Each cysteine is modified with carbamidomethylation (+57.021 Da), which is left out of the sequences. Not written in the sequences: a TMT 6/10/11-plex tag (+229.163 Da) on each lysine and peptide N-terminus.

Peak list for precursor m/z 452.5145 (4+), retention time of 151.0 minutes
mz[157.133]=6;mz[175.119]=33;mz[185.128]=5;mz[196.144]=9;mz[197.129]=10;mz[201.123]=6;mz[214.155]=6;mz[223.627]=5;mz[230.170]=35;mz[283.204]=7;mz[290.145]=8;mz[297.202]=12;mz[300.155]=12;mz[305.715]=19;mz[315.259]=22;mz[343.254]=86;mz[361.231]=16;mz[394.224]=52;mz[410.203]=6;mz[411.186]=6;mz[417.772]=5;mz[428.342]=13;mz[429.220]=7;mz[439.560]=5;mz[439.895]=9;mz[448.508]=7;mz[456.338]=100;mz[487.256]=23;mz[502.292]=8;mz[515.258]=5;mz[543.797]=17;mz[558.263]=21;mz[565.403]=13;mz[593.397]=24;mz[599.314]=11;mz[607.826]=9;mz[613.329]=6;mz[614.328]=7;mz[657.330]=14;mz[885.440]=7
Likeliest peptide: LLHQLADLVERDR
Reliability: secure, 99%
Modified residues: only the fixed ones; Molecular formula: C76[13C]4H136N23[15N]O23; Precursor mass error: -1.4 ppm; Intensity explained: 84%; Bonds covered: 9 of 12; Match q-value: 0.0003; Stretches of unproven order: A6-D7, L8-E10
Assignments: 175.119 [y1] | 290.145 [y2] | 223.627 [y3 2+] | 394.224 [y6 2+] | 487.256 [y8 2+] | 543.797 [y9 2+] | 607.826 [y10 2+] | 343.254 [b1] | 456.338 [b2] | 593.397 [b3] | 297.202 [b3 2+] | 361.231 [b4 2+] | 417.772 [b5 2+] | 429.220 [y3-NH3] | 558.263 [y4-NH3] | 657.330 [y5-NH3] | 885.440 [y7-NH3] | 599.314 [y10-NH3 2+] | 502.292 [b7-NH3 2+] | 315.259 [a1] | 428.342 [a2] | 565.403 [a3] | 157.133 [internal LA-CO] | 185.128 [internal LA] | 300.155 [internal LAD] | 230.170 [whole tag]

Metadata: Source organism: Homo sapiens. Experimental condition: material: lung tissue; clinical group: never-smoker lung adenocarcinoma without EGFR or ALK alteration; extract: tryptic peptides, high-pH reversed-phase fraction, global proteome; fraction: 10. Digested with trypsin. Note that the data were acquired on Q Exactive with HCD fragmentation.